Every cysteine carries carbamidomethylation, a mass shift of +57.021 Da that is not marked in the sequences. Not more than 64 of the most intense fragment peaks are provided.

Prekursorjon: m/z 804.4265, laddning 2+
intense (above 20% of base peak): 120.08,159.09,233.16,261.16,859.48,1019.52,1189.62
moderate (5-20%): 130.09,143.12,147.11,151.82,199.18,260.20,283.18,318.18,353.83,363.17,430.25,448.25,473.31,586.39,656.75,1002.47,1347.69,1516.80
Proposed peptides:
#1 IFGTGICGTDLNVLK | 99%
Mass error: -0.3 ppm | Cleavages seen: 9 of 14 | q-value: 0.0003 | Observed mass: 1606.838 Da | Residues the ladder does not order: I1-F2, G5-I6, G8-D10, N12-V13
Assignments: 120.08 [immonium F]; 130.09 [y1-NH3]; 147.11 [y1]; 233.16 [a2]; 260.20 [y2]; 261.16 [b2]; 318.18 [b3]; 363.17 [internal FGTG]; 430.25 [y8 2+]; 473.31 [y4]; 586.39 [y5]; 859.48 [y8]; 1019.52 [y9]; 1189.62 [y11]; 1347.69 [y13]

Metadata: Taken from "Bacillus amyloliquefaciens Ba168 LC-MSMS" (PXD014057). Species sampled: Bacillus amyloliquefaciens. enzyme=trypsin. Measurements were performed with Q Exactive as the instrument.